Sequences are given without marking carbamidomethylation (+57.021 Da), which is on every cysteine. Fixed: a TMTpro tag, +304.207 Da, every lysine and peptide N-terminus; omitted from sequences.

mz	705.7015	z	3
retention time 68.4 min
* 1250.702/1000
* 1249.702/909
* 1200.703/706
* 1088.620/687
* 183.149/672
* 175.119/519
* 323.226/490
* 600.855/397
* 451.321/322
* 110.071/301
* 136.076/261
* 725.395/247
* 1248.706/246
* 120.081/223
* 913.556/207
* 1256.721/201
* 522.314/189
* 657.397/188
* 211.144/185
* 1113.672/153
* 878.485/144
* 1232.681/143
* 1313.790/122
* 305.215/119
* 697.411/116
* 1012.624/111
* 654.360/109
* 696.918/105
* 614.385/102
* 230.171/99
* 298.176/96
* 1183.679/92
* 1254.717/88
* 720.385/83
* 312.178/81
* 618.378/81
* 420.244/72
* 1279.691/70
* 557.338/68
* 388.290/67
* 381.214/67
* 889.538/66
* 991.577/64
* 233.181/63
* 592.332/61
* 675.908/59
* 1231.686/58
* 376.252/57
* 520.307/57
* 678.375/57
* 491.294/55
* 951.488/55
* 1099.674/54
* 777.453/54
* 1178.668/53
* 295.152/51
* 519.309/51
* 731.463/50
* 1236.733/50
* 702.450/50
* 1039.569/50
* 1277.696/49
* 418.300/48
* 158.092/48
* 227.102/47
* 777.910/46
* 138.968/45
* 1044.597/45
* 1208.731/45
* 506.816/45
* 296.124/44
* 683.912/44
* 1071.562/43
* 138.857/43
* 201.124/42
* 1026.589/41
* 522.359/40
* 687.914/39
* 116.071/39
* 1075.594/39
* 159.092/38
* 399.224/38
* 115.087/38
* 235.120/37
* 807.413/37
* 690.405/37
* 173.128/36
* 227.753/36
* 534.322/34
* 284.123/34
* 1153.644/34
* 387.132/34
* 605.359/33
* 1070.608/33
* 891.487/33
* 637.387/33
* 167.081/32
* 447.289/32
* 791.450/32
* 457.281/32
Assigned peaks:
136.076: Y immonium
159.092: W immonium
305.215: whole tag
451.321: y1
491.294: b1
614.385: y2
654.360: b2
697.411: a3
725.395: b3
777.453: y3
891.487: y4
951.488: b5
Top candidate: WYAPECINYYK
Reliability: good, 90%
Next best: none in contention
Share of listed intensity explained: 12% | Backbone bonds with an ion: 8 of 10 | Species: Homo sapiens | Neutral mass: 2114.083 Da | Order taken from the database: P4-E5, C6-I7

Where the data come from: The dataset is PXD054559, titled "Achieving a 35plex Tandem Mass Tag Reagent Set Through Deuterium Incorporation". The specimen is from Homo sapiens. Recorded for this sample: material: cells. Cleavage enzyme: trypsin. How were the ions fragmented? By HCD.